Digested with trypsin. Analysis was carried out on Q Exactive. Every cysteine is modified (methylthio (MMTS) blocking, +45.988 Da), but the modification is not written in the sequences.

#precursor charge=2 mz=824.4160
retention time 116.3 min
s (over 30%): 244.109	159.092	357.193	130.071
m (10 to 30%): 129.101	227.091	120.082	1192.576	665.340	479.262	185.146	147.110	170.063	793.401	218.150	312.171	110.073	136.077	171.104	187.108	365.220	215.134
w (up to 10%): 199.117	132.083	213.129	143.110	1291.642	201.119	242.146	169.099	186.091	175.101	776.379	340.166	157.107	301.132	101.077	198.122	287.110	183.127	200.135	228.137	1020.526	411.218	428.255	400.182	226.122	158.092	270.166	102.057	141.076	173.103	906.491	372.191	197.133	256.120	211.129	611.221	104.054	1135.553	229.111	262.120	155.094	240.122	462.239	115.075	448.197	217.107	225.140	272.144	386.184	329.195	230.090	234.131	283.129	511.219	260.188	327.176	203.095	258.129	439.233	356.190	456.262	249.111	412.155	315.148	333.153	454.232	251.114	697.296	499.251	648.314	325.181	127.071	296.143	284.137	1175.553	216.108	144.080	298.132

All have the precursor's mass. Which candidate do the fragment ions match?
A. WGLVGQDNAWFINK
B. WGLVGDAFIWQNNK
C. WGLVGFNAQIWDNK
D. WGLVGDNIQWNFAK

D fits best. How many b and y ions does each candidate match? 7 for A, 8 for B, 7 for C and 14 for D.

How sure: 99%
Labelled peaks:
120.082 → Imm-F
129.101 → y_1-H2O
147.110 → y_1
159.092 → Imm-W
218.150 → y_2
244.109 → b_2
262.120 → int. NF
301.132 → int. WN
315.148 → int. QW
329.195 → a_3
357.193 → b_3
365.220 → y_3
400.182 → int. GDNI
448.197 → int. WNF
456.262 → b_4
462.239 → y_4-NH3
479.262 → y_4
648.314 → y_5-NH3
665.340 → y_5
776.379 → y_6-NH3
793.401 → y_6
906.491 → y_7
1020.526 → y_8
1135.553 → y_9
1175.553 → y_10-NH3
1192.576 → y_10
1291.642 → y_11